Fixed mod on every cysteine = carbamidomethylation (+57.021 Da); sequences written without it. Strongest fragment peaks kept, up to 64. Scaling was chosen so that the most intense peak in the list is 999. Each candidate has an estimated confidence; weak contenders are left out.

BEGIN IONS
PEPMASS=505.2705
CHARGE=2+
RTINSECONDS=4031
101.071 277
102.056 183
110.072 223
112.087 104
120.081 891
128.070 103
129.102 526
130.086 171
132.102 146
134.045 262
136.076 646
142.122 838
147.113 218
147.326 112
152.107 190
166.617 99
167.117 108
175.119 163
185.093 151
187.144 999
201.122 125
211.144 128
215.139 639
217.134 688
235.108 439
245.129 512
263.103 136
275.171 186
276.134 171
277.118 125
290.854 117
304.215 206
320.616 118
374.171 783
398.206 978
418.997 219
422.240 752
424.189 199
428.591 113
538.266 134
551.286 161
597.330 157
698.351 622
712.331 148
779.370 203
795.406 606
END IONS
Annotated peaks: y1+ (147.113); y2+ (275.171); y3+ (422.240); y4+ (551.286); y5+ (698.351); y6+ (795.406); y6++ (398.206); b2+ (215.139); y1-H2O+ (129.102); y1-NH3+ (130.086); a2+ (187.144); int(PF-CO) (217.134); int(PF) (245.129); int(FQ) (276.134); int(FE) (277.118); int(PFE) (374.171); int(FEF) (424.189); imm(Q) (101.071); imm(E) (102.056); imm(F) (120.081)
Possible peptides:
1. LTPFEFQK (99%)
Modifications: none
Calculated monoisotopic mass: 1008.5280 Da
Explained intensity: 64%
Source protein: Laminin subunit gamma-1 (LAMC1, P11047)
Position in protein: 639-646
Protein's organism: Homo sapiens
Neutral mass: 1008.526 Da
Specificity: one end was not made by the enzyme
Residues whose order the peaks leave open: L1-T2

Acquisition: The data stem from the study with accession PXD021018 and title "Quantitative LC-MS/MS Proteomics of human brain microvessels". The sample was prepared from Homo sapiens. Label-free quantitative proteomics of microvessels isolated from human brain samples to measure drug-metabolizing enzymes, transporters and other proteins for use in physiologically based pharmacokinetic models. The samples are individual donor brains. Sample conditions: material: brain microvessels; extract: tryptic peptides (FASP). The proteins underwent trypsin digestion. These are HCD spectra acquired on Q Exactive HF.